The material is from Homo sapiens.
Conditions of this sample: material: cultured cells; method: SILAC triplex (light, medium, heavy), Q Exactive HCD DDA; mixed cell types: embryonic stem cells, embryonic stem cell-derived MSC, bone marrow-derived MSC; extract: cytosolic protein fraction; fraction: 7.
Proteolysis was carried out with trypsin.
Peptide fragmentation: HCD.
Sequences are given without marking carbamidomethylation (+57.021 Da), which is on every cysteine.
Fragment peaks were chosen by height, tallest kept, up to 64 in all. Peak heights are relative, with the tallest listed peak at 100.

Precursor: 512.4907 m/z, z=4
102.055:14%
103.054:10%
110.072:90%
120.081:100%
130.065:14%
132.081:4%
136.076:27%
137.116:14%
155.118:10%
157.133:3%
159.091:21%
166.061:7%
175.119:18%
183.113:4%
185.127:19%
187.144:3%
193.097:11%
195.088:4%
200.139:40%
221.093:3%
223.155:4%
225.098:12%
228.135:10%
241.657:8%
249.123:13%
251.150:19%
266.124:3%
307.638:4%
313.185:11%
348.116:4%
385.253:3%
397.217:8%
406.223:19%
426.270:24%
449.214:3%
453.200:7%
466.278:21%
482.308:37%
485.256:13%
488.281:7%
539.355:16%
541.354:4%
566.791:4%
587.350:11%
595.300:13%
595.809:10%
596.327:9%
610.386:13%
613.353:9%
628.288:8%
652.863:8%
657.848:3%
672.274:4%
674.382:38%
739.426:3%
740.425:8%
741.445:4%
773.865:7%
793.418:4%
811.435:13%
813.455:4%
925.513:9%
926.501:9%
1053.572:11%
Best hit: FESHGGGWGYSAHSVEAIR (prob. 0.99)
Mods: none
Formula: C91H127N27O28
Mass error: -0.3 ppm
Matched intensity: 55%
Protein match: E3 ubiquitin-protein ligase MYCBP2 (MYCBP2, O75592)
Protein positions: 1237-1255
Observed mass: 2045.934 Da
Residues whose order the peaks leave open: F1-H4, S11-A12, E16-I18
Labelled peaks:
mz,ion
102.06,Imm-E
110.07,Imm-H
120.08,Imm-F
136.08,Imm-Y
157.13,internal AI-CO
159.09,Imm-W
175.12,y1
185.13,internal AI
193.10,internal GY-CO
195.09,internal HG
221.09,internal GY
225.10,internal SH
249.12,a2
397.22,y7-H2O²⁺
406.22,y7²⁺
485.26,y9²⁺
488.28,y4
566.79,y10²⁺
587.35,y5
595.30,y11²⁺
672.27,b7
674.38,y6
773.87,y15²⁺
793.42,y7-H2O
811.44,y7